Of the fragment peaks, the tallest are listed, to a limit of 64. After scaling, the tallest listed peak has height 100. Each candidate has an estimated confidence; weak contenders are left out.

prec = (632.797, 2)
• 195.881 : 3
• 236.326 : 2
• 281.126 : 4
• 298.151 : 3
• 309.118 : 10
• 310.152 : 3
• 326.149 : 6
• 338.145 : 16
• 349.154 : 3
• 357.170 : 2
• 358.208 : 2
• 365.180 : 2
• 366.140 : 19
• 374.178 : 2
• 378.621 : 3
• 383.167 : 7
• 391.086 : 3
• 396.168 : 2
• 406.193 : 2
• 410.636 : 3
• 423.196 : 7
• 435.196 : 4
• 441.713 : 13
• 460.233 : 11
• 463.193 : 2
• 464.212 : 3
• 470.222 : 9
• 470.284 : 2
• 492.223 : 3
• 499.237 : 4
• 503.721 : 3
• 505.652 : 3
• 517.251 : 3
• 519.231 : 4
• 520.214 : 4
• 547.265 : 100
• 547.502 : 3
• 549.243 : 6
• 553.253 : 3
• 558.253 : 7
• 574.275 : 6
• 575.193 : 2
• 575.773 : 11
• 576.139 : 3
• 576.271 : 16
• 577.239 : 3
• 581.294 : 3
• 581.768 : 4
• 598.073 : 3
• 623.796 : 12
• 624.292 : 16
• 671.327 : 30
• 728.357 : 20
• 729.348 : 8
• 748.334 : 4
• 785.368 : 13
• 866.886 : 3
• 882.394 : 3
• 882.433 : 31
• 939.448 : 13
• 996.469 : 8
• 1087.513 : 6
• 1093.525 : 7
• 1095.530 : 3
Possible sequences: {"[Carbamidomethyl]-GGPGGPGGPGGPMGR": 0.80, "none of these": 0.20}
Measured neutral mass: 1263.579 Da
Assignments:
| m/z | ion |
|---|---|
| 547.265 | y13^2+ |
| 882.433 | y10 |
| 671.327 | y7 |
| 728.357 | y8 |
| 624.292 | precursor-NH3^2+ |
| 441.713 | y10^2+ |
| 785.368 | y9 |
| 939.448 | y11 |
| 623.796 | precursor-H2O^2+ |
| 460.233 | y4 |
| 575.773 | y14^2+ |
| 470.222 | y11^2+ |
| 996.469 | y12 |
| 1093.525 | y13 |
| 423.196 | int(PGGPGG) |
| 383.167 | b5 |
| 574.275 | y6 |
| 326.149 | b4 |
| 519.231 | b7-H2O |
| 748.334 | b10 |
| 517.251 | y5 |
| 298.151 | a4 |

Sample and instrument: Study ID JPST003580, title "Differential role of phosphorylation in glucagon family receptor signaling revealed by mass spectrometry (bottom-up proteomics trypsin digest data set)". The sample material stems from Homo sapiens. Digestion protease: trypsin.